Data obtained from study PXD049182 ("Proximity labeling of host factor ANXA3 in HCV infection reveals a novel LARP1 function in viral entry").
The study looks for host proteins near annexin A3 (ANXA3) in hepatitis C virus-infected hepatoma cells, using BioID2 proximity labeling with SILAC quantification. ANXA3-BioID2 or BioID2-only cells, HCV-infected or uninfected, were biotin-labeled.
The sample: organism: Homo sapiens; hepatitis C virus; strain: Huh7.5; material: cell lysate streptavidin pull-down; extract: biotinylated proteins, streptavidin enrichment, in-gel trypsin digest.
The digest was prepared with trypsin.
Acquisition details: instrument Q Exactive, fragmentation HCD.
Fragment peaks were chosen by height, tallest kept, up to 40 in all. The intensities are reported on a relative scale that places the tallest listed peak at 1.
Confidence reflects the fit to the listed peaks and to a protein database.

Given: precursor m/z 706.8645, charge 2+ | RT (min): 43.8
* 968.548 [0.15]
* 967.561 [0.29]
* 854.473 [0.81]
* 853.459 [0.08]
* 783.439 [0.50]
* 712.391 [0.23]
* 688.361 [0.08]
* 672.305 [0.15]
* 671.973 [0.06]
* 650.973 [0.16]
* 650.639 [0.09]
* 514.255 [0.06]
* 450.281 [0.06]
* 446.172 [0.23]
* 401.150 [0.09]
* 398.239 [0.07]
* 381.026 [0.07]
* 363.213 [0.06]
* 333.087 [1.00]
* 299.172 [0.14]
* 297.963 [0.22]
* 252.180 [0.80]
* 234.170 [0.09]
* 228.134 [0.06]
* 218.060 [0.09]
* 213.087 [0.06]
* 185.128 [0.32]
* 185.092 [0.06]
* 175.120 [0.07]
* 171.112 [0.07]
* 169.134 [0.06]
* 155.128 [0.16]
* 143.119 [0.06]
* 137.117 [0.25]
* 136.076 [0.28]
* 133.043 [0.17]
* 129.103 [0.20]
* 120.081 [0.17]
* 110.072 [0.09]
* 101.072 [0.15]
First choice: C(+57.02)GDLLAASQVVNR(+10.01)
Match confidence: 99%
Competing matches: none in contention
Mods: carbamidomethylation on C1 and a heavy SILAC label on R13 | Formula: C51[13C]6H99N15[15N]4O20S | Mass error: +1.9 ppm | Bond coverage: 9 of 12 | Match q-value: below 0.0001 | Observed mass: 1411.714 Da
Peak annotations: 333.087 b3, 854.473 y8, 783.439 y7, 185.128 y1, 967.561 y9, 446.172 b4, 712.391 y6, 133.043 a1, 101.072 Q immonium, 299.172 y2, 218.060 b2, 398.239 y3, 228.134 internal QV